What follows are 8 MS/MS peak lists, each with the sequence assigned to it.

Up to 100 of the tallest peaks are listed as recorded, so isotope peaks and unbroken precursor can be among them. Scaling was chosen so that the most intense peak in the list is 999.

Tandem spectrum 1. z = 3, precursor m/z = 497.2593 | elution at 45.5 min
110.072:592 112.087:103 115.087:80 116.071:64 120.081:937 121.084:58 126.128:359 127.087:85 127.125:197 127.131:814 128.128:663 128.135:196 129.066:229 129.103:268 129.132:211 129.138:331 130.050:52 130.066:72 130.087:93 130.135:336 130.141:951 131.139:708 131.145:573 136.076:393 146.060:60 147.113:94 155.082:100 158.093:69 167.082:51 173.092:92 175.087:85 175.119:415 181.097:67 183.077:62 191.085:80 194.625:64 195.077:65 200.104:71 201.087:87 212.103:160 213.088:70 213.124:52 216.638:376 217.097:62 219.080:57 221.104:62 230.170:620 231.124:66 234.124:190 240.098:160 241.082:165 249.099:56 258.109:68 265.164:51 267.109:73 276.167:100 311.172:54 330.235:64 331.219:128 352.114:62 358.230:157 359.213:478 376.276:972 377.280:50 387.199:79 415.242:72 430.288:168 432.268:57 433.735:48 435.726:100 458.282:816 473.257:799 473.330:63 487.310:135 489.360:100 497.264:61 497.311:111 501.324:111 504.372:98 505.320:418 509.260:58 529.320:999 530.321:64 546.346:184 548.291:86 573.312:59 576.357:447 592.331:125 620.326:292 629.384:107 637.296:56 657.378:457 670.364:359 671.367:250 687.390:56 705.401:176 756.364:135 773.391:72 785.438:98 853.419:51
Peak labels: 175.12 y1, 331.22 y2, 432.27 y3, 216.64 y3++, 773.39 y6, 387.20 y6++, 435.73 y7++, 509.26 y8++, 358.23 b1, 473.26 b2, 620.33 b3, 158.09 y1-NH3, 415.24 y3-NH3, 756.36 y6-NH3, 853.42 y7-NH3, 330.24 a1, 592.33 a3, 112.09 R-NH3 immonium, 120.08 F immonium, 230.17 whole tag, 126.13 reporter ion, 127.13 reporter ion, 127.13 reporter ion, 128.13 reporter ion, 128.14 reporter ion, 129.13 reporter ion, 129.14 reporter ion, 130.14 reporter ion, 130.14 reporter ion, 131.14 reporter ion, 131.15 reporter ion, 121.08 F immonium isotope
Proposed sequence: (tmt)-QDFPPEDTRR (confident)
Intensity explained: 47%
Protein's organism: Drosophila melanogaster

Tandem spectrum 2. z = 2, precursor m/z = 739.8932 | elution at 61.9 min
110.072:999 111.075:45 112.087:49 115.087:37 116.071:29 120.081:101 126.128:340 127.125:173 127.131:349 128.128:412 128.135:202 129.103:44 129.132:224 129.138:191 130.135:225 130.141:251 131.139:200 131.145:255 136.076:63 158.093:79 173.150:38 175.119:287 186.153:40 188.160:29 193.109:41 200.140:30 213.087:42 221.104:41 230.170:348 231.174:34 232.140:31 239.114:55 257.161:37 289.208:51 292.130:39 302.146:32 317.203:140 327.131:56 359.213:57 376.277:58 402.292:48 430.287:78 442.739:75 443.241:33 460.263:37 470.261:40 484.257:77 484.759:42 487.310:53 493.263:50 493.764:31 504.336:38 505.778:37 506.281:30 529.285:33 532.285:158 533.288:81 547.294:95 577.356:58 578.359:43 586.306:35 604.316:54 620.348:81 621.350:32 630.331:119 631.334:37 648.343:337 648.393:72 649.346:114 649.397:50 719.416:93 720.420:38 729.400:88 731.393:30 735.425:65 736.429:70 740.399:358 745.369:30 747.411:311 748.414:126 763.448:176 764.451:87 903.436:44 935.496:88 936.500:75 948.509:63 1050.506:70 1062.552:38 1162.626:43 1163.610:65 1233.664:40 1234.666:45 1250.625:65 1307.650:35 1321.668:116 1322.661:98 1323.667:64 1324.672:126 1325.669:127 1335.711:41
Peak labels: 175.12 y1, 232.14 y2, 532.29 y5, 317.20 b1, 430.29 b2, 577.36 b3, 648.39 b4, 735.43 b5, 158.09 y1-NH3, 302.15 y3-NH3, 289.21 a1, 402.29 a2, 327.13 PDN internal, 112.09 R-NH3 immonium, 120.08 F immonium, 230.17 whole tag, 126.13 reporter ion, 127.13 reporter ion, 127.13 reporter ion, 128.13 reporter ion, 128.14 reporter ion, 129.13 reporter ion, 129.14 reporter ion, 130.14 reporter ion, 130.14 reporter ion, 131.14 reporter ion, 131.15 reporter ion, 231.17 whole tag isotope, 533.29 y5 isotope, 578.36 b3 isotope, 649.40 b4 isotope
Proposed sequence: (tmt)-SIFASPDNVSGR (confident)
Intensity explained: 44%
Protein's organism: Drosophila melanogaster

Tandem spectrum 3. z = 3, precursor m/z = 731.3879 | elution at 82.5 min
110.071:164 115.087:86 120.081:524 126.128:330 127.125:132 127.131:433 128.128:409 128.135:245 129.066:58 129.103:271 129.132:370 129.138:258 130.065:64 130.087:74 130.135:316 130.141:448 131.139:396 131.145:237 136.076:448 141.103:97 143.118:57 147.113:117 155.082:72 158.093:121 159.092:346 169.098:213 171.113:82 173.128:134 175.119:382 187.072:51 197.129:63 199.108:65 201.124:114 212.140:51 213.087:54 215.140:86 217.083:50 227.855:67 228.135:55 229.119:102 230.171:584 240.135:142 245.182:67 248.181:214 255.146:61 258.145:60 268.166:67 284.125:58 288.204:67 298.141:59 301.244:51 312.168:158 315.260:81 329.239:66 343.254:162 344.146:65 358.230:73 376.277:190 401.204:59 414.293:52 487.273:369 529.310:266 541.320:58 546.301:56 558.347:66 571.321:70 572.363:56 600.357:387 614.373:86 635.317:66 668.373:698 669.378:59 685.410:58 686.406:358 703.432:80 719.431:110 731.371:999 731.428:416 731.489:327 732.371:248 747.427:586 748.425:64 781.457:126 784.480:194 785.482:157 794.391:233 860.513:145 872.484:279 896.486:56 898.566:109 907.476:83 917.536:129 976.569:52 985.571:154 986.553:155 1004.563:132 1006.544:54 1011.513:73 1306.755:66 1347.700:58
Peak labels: 175.12 y1, 288.20 y2, 635.32 y5, 358.23 b1, 487.27 b2, 600.36 b3, 747.43 b4, 860.51 b5, 917.54 b6, 1004.56 b7, 1347.70 b10, 158.09 y1-NH3, 571.32 y5-CH4SO, 668.37 y6-CH4SO, 781.46 y7-CH4SO, 896.49 y8-CH4SO, 1011.51 y9-CH4SO, 986.55 b7-H2O, 572.36 a3, 719.43 a4, 976.57 a7, 240.14 LGS-H2O internal, 258.15 LGS internal, 298.14 PAE internal, 344.15 LDD internal, 120.08 F immonium, 230.17 whole tag, 126.13 reporter ion, 127.13 reporter ion, 127.13 reporter ion, 128.13 reporter ion, 128.14 reporter ion, 129.13 reporter ion, 129.14 reporter ion, 130.14 reporter ion, 130.14 reporter ion, 131.14 reporter ion, 131.15 reporter ion, 669.38 y6-CH4SO isotope, 748.43 b4 isotope
Proposed sequence: (tmt)-QEIFLGSLDDIPAEM(ox)LR (confident)
Intensity explained: 51%
Protein's organism: Drosophila melanogaster

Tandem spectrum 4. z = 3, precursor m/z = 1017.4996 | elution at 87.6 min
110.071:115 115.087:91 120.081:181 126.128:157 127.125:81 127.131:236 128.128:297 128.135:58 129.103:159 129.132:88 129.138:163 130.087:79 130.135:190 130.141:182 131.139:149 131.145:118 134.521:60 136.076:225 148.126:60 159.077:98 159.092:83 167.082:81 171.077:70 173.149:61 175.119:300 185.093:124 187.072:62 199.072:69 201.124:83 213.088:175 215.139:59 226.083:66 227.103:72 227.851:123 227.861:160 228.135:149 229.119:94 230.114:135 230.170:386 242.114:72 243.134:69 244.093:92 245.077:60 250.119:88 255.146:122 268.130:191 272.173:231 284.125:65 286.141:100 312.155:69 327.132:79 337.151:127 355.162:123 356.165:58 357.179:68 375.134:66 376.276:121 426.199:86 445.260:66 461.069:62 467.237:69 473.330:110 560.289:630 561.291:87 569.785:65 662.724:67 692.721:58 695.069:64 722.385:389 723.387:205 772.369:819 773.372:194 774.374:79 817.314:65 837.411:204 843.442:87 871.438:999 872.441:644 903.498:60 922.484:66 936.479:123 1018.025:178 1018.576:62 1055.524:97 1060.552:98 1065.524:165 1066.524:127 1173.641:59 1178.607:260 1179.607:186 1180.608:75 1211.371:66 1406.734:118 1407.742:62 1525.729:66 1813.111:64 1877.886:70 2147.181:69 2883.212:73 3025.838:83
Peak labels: 175.12 y1, 272.17 y2, 722.39 y6, 837.41 y7, 936.48 y8, 1065.52 y9, 1178.61 y10, 445.26 b2, 560.29 b3, 772.37 b5, 871.44 b6, 1055.52 b8, 255.15 y2-NH3, 228.14 y4-NH3++, 1877.89 y17-NH3, 843.44 a6, 159.08 SA internal, 167.08 PS-H2O internal, 185.09 PS internal, 201.12 SL internal, 213.09 DP internal, 215.14 IE-CO internal, 226.08 EN-H2O internal, 229.12 EV internal, 230.11 SAA internal, 243.13 IE internal, 244.09 EN internal, 268.13 PST-H2O internal, 286.14 PST internal, 312.16 PDV internal, 357.18 ENI internal, 375.13 MEN internal, 136.08 Y immonium, 230.17 whole tag, 126.13 reporter ion, 127.13 reporter ion, 127.13 reporter ion, 128.13 reporter ion, 128.14 reporter ion, 129.13 reporter ion, 129.14 reporter ion, 130.14 reporter ion, 130.14 reporter ion, 131.14 reporter ion, 131.15 reporter ion, 561.29 b3 isotope, 723.39 y6 isotope, 773.37 b5 isotope, 774.37 b5 2nd isotope, 872.44 b6 isotope, 1066.52 y9 isotope, 1179.61 y10 isotope, 1180.61 y10 2nd isotope
Proposed sequence: (tmt)-QSDPDVPSTSAAMENIIEVDYSSLPR (fairly confident)
Intensity explained: 72%
Protein's organism: Drosophila melanogaster

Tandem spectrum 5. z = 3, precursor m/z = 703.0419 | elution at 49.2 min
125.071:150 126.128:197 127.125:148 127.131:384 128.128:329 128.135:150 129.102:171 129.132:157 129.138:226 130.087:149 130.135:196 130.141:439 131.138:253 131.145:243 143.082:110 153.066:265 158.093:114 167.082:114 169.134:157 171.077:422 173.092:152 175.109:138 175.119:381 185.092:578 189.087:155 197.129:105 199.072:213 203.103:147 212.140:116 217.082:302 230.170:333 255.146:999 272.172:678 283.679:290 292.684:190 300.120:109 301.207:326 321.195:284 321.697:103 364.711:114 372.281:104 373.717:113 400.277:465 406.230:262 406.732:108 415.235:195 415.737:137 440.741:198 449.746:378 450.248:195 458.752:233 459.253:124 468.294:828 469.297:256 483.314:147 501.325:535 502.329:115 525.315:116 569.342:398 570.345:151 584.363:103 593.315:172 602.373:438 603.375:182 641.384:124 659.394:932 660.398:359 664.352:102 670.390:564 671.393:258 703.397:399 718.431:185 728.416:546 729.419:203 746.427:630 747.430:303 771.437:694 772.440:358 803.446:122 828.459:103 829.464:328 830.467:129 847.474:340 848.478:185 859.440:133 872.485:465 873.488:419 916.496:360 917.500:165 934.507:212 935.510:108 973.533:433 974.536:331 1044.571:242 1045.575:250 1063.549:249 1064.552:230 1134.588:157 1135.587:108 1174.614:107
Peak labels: 175.12 y1, 272.17 y2, 468.29 y4, 569.34 y5, 670.39 y6, 771.44 y7, 872.49 y8, 973.53 y9, 1044.57 y10, 301.21 b1, 400.28 b2, 501.33 b3, 602.37 b4, 659.39 b5, 746.43 b6, 847.47 b7, 934.51 b8, 1063.55 b9, 1134.59 b10, 158.09 y1-NH3, 255.15 y2-NH3, 483.31 b3-H2O, 584.36 b4-H2O, 641.38 b5-H2O, 728.42 b6-H2O, 829.46 b7-H2O, 916.50 b8-H2O, 372.28 a2, 718.43 a6, 169.13 PV-CO internal, 171.08 ST-H2O internal, 173.09 AT internal, 175.11 TT-CO internal, 185.09 TT-H2O internal, 189.09 ST internal, 197.13 PV internal, 199.07 SE-H2O internal, 203.10 TT internal, 217.08 SE internal, 230.17 whole tag, 126.13 reporter ion, 127.13 reporter ion, 127.13 reporter ion, 128.13 reporter ion, 128.14 reporter ion, 129.13 reporter ion, 129.14 reporter ion, 130.14 reporter ion, 130.14 reporter ion, 131.14 reporter ion, 131.15 reporter ion, 469.30 y4 isotope, 502.33 b3 isotope, 570.35 y5 isotope, 603.38 b4 isotope, 660.40 b5 isotope, 671.39 y6 isotope, 729.42 b6-H2O isotope, 747.43 b6 isotope, 772.44 y7 isotope, 830.47 b7-H2O isotope, 848.48 b7 isotope, 873.49 y8 isotope, 917.50 b8-H2O isotope, 935.51 b8 isotope, 974.54 y9 isotope, 1045.58 y10 isotope, 1064.55 b9 isotope, 1135.59 b10 isotope
Proposed sequence: (tmt)-AVTTGSTSEATTTTTPVPR (confident)
Intensity explained: 80%
Protein's organism: Drosophila melanogaster

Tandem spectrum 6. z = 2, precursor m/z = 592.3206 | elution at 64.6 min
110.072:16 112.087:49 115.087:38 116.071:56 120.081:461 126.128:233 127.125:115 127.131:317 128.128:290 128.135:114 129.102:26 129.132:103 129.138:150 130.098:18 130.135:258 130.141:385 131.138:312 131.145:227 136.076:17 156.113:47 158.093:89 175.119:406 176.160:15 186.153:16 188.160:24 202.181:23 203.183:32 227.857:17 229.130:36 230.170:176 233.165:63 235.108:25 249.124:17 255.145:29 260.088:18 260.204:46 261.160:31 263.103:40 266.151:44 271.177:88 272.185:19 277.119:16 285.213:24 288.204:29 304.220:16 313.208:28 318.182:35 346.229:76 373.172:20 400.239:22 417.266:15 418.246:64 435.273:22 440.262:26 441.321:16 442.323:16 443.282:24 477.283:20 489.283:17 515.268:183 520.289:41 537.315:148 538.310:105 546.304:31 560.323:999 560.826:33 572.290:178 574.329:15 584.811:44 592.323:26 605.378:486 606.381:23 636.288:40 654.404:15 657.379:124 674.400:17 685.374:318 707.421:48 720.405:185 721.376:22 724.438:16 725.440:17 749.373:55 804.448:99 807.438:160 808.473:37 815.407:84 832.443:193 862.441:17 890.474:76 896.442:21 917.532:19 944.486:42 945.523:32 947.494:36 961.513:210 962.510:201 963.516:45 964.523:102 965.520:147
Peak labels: 175.12 y1, 288.20 y2, 435.27 y3, 605.38 y5, 720.41 y6, 807.44 y7, 636.29 b4, 749.37 b5, 896.44 b6, 158.09 y1-NH3, 271.18 y2-NH3, 418.25 y3-NH3, 400.24 b2-CH4SO, 515.27 b3-CH4SO, 572.29 b4-CH4SO, 685.37 b5-CH4SO, 832.44 b6-CH4SO, 945.52 b7-CH4SO, 721.38 a5, 560.32 prec-CH4SO++, 592.32 prec++, 260.09 SDG internal, 318.18 GLF internal, 373.17 SDGL internal, 112.09 R-NH3 immonium, 120.08 F immonium, 230.17 whole tag, 126.13 reporter ion, 127.13 reporter ion, 127.13 reporter ion, 128.13 reporter ion, 128.14 reporter ion, 129.13 reporter ion, 129.14 reporter ion, 130.14 reporter ion, 130.14 reporter ion, 131.14 reporter ion, 131.15 reporter ion, 560.83 prec-CH4SO++ isotope, 606.38 y5 isotope
Proposed sequence: (tmt)-M(ox)SDGLFLR (confident)
Intensity explained: 72%

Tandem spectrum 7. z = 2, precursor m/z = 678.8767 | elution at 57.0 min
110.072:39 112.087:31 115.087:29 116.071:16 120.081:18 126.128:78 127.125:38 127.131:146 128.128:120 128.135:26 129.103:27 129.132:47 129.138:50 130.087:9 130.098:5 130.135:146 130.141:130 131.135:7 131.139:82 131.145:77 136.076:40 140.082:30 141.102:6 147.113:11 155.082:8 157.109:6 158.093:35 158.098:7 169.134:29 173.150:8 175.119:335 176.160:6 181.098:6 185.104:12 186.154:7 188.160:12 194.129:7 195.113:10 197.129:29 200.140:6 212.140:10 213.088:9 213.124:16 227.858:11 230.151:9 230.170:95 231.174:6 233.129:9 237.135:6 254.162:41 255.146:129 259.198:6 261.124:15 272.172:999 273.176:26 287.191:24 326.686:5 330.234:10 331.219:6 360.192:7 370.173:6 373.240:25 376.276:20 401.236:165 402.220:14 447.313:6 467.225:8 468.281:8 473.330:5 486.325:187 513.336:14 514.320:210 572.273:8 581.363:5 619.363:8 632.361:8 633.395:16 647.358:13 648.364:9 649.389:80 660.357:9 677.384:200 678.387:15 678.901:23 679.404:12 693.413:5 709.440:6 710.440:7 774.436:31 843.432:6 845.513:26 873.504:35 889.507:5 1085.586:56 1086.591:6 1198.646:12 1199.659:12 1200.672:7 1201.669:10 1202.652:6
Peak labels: 175.12 y1, 272.17 y2, 843.43 y7, 287.19 b1, 401.24 b2, 514.32 b3, 774.44 b5, 873.50 b6, 1085.59 b8, 157.11 y1-H2O, 158.09 y1-NH3, 254.16 y2-H2O, 255.15 y2-NH3, 370.17 y3-NH3, 467.23 y4-NH3, 660.36 b4-NH3, 259.20 a1, 373.24 a2, 486.33 a3, 845.51 a6, 169.13 PV-CO internal, 197.13 PV internal, 213.09 PD internal, 233.13 YP-CO internal, 261.12 YP internal, 360.19 YPV internal, 112.09 R-NH3 immonium, 136.08 Y immonium, 230.17 whole tag, 126.13 reporter ion, 127.13 reporter ion, 127.13 reporter ion, 128.13 reporter ion, 128.14 reporter ion, 129.13 reporter ion, 129.14 reporter ion, 130.14 reporter ion, 130.14 reporter ion, 131.14 reporter ion, 131.14 reporter ion, 131.15 reporter ion, 231.17 whole tag isotope, 273.18 y2 isotope, 1086.59 b8 isotope
Proposed sequence: (tmt)-GNIYPVPDPR (confident)
Intensity explained: 80%
Protein's organism: Drosophila melanogaster

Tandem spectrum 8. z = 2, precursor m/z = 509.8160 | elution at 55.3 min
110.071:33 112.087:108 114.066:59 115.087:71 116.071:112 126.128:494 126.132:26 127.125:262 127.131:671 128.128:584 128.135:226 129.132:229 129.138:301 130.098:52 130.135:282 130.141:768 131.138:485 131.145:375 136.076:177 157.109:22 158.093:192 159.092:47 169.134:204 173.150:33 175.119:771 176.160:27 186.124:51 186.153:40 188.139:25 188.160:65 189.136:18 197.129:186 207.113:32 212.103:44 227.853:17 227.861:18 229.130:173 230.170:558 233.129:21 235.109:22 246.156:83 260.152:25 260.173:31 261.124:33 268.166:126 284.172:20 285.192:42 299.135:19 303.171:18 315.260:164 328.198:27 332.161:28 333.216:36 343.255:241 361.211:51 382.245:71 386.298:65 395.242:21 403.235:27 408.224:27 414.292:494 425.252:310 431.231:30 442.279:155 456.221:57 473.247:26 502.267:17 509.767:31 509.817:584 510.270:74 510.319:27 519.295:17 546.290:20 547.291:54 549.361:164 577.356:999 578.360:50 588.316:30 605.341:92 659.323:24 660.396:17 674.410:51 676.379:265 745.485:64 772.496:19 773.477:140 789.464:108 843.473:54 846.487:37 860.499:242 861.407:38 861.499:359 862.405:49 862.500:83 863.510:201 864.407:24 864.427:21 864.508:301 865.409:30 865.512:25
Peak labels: 175.12 y1, 246.16 y2, 442.28 y4, 605.34 y5, 303.17 y5++, 676.38 y6, 343.26 b1, 414.29 b2, 577.36 b3, 674.41 b4, 773.48 b5, 157.11 y1-H2O, 158.09 y1-NH3, 229.13 y2-NH3, 328.20 y3-NH3, 425.25 y4-NH3, 588.32 y5-NH3, 315.26 a1, 386.30 a2, 549.36 a3, 745.49 a5, 509.82 prec++, 169.13 PV-CO internal, 197.13 PV internal, 207.11 AY-CO internal, 233.13 YP-CO internal, 235.11 AY internal, 261.12 YP internal, 268.17 PVA internal, 332.16 AYP internal, 431.23 AYPV internal, 112.09 R-NH3 immonium, 136.08 Y immonium, 230.17 whole tag, 126.13 reporter ion, 126.13 reporter ion, 127.13 reporter ion, 127.13 reporter ion, 128.13 reporter ion, 128.14 reporter ion, 129.13 reporter ion, 129.14 reporter ion, 130.14 reporter ion, 130.14 reporter ion, 131.14 reporter ion, 131.15 reporter ion, 510.32 prec++ isotope, 578.36 b3 isotope
Proposed sequence: (tmt)-LAYPVAR (confident)
Intensity explained: 79%

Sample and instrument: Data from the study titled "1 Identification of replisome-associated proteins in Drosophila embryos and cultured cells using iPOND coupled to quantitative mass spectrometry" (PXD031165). In terms of species, the sample is from Drosophila melanogaster. Sample details: extract: iPOND streptavidin pull-down of EdU-labelled nascent chromatin; multiplexed conditions: EdU pulse and thymidine chase replicates. The proteins underwent trypsin digestion. The technique used to fragment the peptides was HCD.